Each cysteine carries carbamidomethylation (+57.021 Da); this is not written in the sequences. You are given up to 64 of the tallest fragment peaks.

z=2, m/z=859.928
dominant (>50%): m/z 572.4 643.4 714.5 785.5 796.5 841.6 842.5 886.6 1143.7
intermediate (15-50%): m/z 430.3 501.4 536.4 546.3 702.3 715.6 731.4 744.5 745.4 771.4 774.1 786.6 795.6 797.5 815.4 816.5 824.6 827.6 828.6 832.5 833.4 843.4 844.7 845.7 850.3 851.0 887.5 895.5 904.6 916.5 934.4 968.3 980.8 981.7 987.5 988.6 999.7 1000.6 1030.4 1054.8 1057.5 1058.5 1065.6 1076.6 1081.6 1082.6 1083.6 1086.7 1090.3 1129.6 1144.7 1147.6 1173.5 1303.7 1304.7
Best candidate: ATAGDCGSLTAAAAAAALR (near certain, 99%)
Mods: only the fixed ones | Molecular formula: C69H119N23O26S | Calculated monoisotopic mass: 1717.8417 Da | Intensity explained: 54% | Bonds covered: 13 of 18 | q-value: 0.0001 | Order not shown by the fragments: A3-D5, A16-R19
Assigned peaks: 430.3 y4; 501.4 y5; 572.4 y6; 643.4 y7; 714.5 y8; 785.5 y9; 886.6 y10; 999.7 y11; 1086.7 y12; 1143.7 y13; 1303.7 y14; 774.1 y17^2; 824.6 y18^2; 833.4 b9; 934.4 b10; 1076.6 b12; 1147.6 b13; 702.3 b8-H2O; 815.4 b9-H2O; 916.5 b10-H2O; 987.5 b11-H2O; 1129.6 b13-H2O; 851.0 prec-H2O^2; 715.6 y8 iso1; 786.6 y9 iso1; 816.5 b9-H2O iso1; 887.5 y10 iso1; 988.6 b11-H2O iso1; 1000.6 y11 iso1; 1144.7 y13 iso1; 1304.7 y14 iso1

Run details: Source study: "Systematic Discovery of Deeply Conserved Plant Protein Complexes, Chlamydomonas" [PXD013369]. The analysed material came from Chlamydomonas reinhardtii. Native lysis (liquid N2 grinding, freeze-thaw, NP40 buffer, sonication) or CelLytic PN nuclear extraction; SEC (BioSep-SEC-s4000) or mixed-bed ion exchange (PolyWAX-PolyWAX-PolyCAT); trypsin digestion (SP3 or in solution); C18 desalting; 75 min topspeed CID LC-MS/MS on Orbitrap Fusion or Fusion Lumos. Sample conditions: run type: fraction series; material: whole cells; fraction: 50. Proteolysis was carried out with trypsin. Fragmentation: CID. Fragment m/z values are accurate only to about 0.5.